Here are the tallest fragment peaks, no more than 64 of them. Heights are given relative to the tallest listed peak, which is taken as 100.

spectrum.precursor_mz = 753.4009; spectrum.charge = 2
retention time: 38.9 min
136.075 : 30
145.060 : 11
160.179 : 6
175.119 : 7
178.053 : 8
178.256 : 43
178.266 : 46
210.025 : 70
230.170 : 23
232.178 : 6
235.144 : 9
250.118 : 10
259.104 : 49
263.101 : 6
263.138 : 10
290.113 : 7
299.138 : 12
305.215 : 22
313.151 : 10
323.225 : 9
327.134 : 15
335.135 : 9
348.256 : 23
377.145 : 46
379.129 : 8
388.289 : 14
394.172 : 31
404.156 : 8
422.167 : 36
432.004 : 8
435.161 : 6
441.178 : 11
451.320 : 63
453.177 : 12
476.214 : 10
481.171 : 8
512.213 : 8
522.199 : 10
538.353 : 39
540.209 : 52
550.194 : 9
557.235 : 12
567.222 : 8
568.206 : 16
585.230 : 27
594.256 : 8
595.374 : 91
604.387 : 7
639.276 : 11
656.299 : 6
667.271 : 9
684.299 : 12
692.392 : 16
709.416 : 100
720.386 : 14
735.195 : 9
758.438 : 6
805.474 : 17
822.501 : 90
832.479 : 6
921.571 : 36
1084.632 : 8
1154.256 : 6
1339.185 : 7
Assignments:
709.416	y4
595.374	y3
822.501	y5
451.320	y1
259.104	b3
538.353	y2
921.571	y6
422.167	b4
394.172	a4
136.075	Y immonium
585.230	b5
305.215	cleaved tag
805.474	y5-NH3
568.206	b5-NH3
692.392	y4-NH3
327.134	int YY
299.138	int YY-CO
557.235	a5
684.299	b6
441.178	int NYY
145.060	b2
263.138	int YV
667.271	b6-NH3
235.144	int YV-CO
335.135	int GNY
1084.632	y7
567.222	b5-H2O
404.156	b4-H2O
656.299	a6
Candidate sequences:
  SGNYYVLNGSK[TMTpro] 0.99
Modifications: a TMTpro tag on K11 | Error: +1.7 ppm | Bonds covered: 9 of 10 | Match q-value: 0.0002 | Source protein: Short/branched chain specific acyl-CoA dehydrogenase, mitochondrial (Acadsb, Q9DBL1) | Protein positions: 195-205 | Organism: Mus musculus | Order taken from the database: S1-G2

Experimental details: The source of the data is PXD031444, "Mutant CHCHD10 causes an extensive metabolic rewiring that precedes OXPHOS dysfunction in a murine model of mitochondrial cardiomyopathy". Organism(s): Mus musculus. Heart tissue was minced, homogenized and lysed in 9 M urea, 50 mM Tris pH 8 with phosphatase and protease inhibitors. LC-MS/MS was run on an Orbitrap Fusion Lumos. Experimental condition: material: heart. The protease here was trypsin. Spectra were recorded on Orbitrap Fusion Lumos using HCD fragmentation.